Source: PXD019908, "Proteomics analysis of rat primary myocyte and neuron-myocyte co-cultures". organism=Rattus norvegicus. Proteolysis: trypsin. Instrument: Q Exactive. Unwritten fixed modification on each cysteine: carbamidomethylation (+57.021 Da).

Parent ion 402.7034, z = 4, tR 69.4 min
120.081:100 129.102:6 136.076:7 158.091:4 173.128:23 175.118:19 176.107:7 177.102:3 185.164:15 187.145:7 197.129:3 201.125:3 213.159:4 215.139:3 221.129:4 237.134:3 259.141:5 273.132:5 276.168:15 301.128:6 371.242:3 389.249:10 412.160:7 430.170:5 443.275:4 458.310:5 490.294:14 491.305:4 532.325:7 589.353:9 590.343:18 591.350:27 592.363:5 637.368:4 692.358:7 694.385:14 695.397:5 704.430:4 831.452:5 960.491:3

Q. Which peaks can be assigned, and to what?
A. 120.081 is immonium F | 173.128 is TV-CO internal | 175.118 is y1 | 276.168 is y2 | 490.294 is y4 | 694.385 is y6 | 389.249 is y3 | 136.076 is immonium Y | 412.160 is HYE-H2O internal | 187.145 is TI-CO internal | 301.128 is HY internal | 273.132 is HY-CO internal | 259.141 is y2-NH3 | 430.170 is HYE internal | 831.452 is y7 | 637.368 is y5 | 158.091 is y1-NH3 | 221.129 is a2 | 201.125 is TV internal | 215.139 is TI internal | 197.129 is TI-H2O internal | 960.491 is y8 | 237.134 is VH internal | 371.242 is y3-H2O

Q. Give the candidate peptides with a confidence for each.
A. FTVHYEHGFTITR, 0.99

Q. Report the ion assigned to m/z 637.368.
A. The ion observed at m/z 637.368 is y5. It represents the last 5 residues (FTITR), charge 1+.

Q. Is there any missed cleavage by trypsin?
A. None.

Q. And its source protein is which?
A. Beta-2-syntrophin (Sntb2, D3ZMX6), residues 484 to 496.